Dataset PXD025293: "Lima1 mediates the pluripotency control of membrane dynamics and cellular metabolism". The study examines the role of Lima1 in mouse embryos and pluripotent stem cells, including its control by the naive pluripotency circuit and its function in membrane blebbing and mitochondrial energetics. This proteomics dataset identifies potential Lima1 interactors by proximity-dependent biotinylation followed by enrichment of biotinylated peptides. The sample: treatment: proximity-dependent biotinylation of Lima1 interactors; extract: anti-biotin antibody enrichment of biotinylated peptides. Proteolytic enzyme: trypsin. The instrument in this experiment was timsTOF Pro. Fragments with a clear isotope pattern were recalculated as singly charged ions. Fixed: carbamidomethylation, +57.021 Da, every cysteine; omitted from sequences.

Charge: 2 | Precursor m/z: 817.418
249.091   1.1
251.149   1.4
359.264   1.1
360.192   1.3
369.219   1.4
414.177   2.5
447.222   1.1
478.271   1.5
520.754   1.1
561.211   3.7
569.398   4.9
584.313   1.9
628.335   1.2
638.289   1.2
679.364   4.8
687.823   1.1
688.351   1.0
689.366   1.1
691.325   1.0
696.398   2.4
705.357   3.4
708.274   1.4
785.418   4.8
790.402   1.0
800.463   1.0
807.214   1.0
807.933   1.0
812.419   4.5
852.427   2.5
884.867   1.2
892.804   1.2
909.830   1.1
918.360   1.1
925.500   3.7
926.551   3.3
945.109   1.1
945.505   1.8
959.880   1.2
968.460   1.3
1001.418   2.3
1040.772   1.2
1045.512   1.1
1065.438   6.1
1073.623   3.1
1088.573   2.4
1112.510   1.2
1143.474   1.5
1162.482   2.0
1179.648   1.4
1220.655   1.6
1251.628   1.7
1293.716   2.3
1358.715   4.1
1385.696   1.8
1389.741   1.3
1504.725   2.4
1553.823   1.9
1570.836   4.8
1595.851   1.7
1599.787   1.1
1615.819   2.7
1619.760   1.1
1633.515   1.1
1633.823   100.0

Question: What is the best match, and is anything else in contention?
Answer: FEHM(+15.99)FEEVPIVIK
Probability: 99%

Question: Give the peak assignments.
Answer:
| m/z | ion |
|---|---|
| 359.264 | y(3) |
| 414.177 | b(3) |
| 561.211 | b(4) |
| 569.398 | y(5) |
| 638.289 | b(10)²⁺ |
| 679.364 | y(11)²⁺ |
| 687.823 | b(11)²⁺ |
| 708.274 | b(5) |
| 785.418 | precursor-CH4SO²⁺ |
| 926.551 | y(8) |
| 1065.438 | b(8) |
| 1073.623 | y(9) |
| 1162.482 | b(9) |
| 1220.655 | y(10) |
| 1293.716 | y(11)-CH4SO |
| 1633.823 | precursor |

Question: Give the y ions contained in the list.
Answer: y3, y5, y8, y9, y10 and y11.

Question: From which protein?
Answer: Eukaryotic translation initiation factor 3 subunit H (Eif3h, Q91WK2), residues 194 to 206.

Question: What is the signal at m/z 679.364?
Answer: At m/z 679.364 the ion is y(11)²⁺, which denotes the last 11 residues (HMFEEVPIVIK), charge 2+.

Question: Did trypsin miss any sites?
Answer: No site was missed.